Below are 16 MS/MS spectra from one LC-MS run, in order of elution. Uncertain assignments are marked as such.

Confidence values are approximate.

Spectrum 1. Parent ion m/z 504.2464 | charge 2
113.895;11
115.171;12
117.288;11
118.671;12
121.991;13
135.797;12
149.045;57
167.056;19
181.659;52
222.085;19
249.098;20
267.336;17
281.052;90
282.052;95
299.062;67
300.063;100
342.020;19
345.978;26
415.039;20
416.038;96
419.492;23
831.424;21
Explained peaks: no assignments
Peptide candidates: not identified

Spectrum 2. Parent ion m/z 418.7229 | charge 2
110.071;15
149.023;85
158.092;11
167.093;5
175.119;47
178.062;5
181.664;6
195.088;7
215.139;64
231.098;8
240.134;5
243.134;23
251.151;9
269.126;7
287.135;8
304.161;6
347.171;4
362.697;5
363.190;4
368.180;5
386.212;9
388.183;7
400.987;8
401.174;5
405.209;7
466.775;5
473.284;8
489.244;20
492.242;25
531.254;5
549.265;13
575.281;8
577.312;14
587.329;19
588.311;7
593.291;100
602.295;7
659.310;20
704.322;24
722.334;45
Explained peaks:
175.119 y1 +R
304.161 y2 +E
489.244 y4 +GQ
251.151 b2 +HI
158.092 y1-NH3
287.135 y2-NH3
110.071 Imm-H
Peptide candidates:
1. HIPGQER (confidence 60%)

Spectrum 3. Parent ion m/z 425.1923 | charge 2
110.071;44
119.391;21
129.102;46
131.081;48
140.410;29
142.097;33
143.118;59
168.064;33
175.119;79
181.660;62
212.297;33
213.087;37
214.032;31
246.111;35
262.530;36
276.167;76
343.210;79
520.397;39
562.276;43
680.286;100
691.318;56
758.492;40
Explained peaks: no assignments
Peptide candidates: no confident match

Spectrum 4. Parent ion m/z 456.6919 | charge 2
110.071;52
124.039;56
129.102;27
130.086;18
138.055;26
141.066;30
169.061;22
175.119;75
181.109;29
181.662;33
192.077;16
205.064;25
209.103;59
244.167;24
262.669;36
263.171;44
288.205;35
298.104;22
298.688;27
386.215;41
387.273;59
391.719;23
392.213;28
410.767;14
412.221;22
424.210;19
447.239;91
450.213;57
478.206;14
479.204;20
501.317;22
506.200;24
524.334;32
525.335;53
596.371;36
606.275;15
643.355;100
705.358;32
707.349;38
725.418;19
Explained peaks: no assignments
Peptide candidates: unassigned

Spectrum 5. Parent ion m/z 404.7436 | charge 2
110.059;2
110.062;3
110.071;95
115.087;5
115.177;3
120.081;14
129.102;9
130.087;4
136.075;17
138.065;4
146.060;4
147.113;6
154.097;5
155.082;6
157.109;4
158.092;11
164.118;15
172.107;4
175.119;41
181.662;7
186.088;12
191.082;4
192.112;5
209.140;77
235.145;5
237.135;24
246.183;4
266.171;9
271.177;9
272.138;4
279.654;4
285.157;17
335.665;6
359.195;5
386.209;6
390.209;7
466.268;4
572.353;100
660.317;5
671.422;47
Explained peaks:
175.119 y1 +R
572.353 y5
671.422 y6 +V
237.135 b2 +HV
157.109 y1-H2O
158.092 y1-NH3
271.177 y2-NH3
209.140 a2
186.088 GQ internal
285.157 VGQ internal
110.071 Imm-H
Peptide candidates:
1. HVGQVLR (confidence 25%)

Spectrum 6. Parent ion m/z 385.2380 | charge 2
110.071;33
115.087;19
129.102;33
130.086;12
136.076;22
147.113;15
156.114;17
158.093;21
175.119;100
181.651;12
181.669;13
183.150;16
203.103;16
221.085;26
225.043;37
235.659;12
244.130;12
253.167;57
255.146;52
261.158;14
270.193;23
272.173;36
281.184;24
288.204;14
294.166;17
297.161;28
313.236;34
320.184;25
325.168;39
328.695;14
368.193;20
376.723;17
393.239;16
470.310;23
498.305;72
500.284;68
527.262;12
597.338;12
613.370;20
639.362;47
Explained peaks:
175.119 y1 +R
297.161 b4
368.193 b5 +A
158.093 y1-NH3
376.723 parent-NH3(2+)
Peptide candidates:
1. AGPAAKVR (confidence 40%)

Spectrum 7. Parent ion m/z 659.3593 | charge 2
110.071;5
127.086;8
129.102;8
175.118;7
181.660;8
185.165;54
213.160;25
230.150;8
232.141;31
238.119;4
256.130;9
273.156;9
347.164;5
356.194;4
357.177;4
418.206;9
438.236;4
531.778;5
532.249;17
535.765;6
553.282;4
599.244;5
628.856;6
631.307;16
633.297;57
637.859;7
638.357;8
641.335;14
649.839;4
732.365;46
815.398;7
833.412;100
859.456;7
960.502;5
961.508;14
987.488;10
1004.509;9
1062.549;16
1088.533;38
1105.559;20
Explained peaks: no assignments
Peptide candidates: no confident match

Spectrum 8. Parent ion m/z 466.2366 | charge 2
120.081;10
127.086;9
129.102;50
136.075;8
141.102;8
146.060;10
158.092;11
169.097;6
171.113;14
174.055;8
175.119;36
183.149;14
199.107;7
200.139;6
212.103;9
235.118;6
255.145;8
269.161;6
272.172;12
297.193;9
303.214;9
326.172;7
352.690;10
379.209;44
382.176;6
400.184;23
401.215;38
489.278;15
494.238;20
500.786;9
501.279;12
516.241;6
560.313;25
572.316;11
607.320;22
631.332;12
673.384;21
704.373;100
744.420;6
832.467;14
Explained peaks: no assignments
Peptide candidates: no confident match

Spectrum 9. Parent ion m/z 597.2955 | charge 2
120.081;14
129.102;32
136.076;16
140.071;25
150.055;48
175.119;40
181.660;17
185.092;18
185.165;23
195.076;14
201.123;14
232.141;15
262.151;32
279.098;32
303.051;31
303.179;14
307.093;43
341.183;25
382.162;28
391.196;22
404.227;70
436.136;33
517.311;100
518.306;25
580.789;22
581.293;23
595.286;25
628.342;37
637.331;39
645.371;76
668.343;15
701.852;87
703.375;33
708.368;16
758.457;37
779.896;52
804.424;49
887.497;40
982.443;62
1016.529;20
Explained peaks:
703.375 y7
804.424 y8 +T
129.102 y1-H2O
628.342 y6-H2O
Peptide candidates:
1. (ac)-M(ox)TVTGQGNSLK (confidence 60%)

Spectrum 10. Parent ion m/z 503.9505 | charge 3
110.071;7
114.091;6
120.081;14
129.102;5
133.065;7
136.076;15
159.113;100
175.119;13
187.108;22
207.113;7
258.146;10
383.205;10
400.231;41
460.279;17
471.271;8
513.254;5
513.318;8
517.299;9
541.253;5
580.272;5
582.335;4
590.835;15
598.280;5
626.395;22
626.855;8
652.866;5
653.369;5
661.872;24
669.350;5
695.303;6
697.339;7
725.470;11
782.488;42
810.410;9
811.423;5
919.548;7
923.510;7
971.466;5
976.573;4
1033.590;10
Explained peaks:
175.119 y1 +R
400.231 y3 +PQ
513.318 y4 +I
626.395 y5 +L
725.470 y6 +V
782.488 y7 +G
919.548 y8 +H
460.279 y8(2+)
976.573 y9 +G
1033.590 y10 +G
517.299 y10(2+)
590.835 y11(2+) +F
661.872 y13(2+) +AA
187.108 b2 +SV
258.146 b3 +A
383.205 y3-NH3
159.113 a2
110.071 Imm-H
120.081 Imm-F
Peptide candidates:
1. SVAAFGGHGVLIPQR as its M+1 isotope (confidence 90%)
Share of listed intensity explained: 74%

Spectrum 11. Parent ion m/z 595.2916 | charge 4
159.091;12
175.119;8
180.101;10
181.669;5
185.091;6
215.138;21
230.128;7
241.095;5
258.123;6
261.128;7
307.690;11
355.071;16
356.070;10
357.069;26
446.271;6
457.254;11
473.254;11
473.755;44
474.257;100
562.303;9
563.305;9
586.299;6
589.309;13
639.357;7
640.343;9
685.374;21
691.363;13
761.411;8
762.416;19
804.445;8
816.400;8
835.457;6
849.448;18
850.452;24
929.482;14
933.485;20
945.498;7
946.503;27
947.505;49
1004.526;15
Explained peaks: no assignments
Peptide candidates: no reliable match

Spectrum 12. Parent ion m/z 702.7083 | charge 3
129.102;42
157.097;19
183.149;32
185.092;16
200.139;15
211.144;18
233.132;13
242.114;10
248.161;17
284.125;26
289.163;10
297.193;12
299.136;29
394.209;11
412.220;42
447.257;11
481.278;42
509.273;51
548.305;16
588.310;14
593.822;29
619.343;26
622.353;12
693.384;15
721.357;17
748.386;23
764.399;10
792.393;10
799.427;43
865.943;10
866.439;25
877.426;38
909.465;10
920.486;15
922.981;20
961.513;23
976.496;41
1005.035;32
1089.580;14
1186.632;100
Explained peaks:
248.161 y2 +TK
447.257 y4 +AQ
548.305 y5 +T
619.343 y6 +A
748.386 y7 +E
877.426 y8 +E
976.496 y9 +V
1089.580 y10 +L
1186.632 y11 +P
593.822 y11(2+)
693.384 y13(2+) +AK
799.427 y15(2+) +PD
961.513 y19(2+)
1005.035 y20(2+) +S
185.092 b2 +PS
242.114 b3 +G
299.136 b4 +G
509.273 b6 +PL
721.357 b8 +PD
792.393 b9 +A
920.486 b10 +K
129.102 y1-H2O
588.310 b7-H2O
157.097 a2
481.278 a6
764.399 a9
183.149 PL-CO internal
200.139 AK internal
211.144 PL internal
284.125 PDA internal
297.193 AKP internal
412.220 PDAK internal
622.353 PLPDAK internal
Peptide candidates:
1. PSGGPLPDAKPLVEEATAQTK (confidence 90%)
Share of listed intensity explained: 90%

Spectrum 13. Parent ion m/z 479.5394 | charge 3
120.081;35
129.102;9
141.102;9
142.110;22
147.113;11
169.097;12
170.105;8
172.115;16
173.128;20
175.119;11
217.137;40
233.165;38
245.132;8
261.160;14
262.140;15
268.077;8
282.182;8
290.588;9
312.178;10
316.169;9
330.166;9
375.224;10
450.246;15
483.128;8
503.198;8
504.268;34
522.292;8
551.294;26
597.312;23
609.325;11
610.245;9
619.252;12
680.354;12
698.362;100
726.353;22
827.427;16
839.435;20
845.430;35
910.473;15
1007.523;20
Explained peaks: no assignments
Peptide candidates: not identified
Seems to contain ions of: MIALPALEGVEHR [z=3] - y1 175.119, b2 245.132, y2 312.178, b3 316.169, y5 597.312, y6 726.353, y7 839.435, y8 910.473, y9 1007.523

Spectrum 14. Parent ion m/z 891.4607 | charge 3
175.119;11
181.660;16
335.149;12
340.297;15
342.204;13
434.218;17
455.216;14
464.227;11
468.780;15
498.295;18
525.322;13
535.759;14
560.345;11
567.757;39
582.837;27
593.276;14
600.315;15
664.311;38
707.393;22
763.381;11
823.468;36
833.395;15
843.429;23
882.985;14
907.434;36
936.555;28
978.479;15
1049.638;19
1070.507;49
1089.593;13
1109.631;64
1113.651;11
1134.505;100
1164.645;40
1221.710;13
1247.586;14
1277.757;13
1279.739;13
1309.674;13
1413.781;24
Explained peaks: no assignments
Peptide candidates: not identified
Seems to contain ions of: ELRPDLVLLDLM(ox)LPGM(ox)NGIDVC(cam)R [z=3] - y1 175.119, y2 335.149, y3 434.218, b7 823.468, y7 833.395, b8 936.555, b9 1049.638, y10 1134.505, y11 1247.586

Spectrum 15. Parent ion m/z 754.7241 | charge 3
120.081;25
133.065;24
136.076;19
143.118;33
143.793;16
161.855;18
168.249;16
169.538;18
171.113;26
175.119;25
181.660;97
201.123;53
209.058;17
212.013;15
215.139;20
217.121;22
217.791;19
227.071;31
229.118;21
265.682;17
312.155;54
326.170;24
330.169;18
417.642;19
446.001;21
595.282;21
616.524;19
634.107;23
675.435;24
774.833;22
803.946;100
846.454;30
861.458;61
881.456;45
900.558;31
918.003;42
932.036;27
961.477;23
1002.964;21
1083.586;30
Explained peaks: no assignments
Peptide candidates: unidentified

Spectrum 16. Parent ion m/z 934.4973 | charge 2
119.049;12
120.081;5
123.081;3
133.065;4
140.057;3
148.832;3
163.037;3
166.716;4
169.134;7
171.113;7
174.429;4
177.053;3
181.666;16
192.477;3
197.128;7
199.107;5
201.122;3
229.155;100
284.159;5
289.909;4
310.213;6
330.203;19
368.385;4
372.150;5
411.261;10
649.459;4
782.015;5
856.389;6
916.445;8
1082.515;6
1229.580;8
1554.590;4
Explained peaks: no assignments
Peptide candidates: not identified

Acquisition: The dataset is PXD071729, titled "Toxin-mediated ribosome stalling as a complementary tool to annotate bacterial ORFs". Origin (species): Mycobacterium tuberculosis H37Rv. Protein cleavage by trypsin. Instrument for these spectra: Orbitrap Eclipse.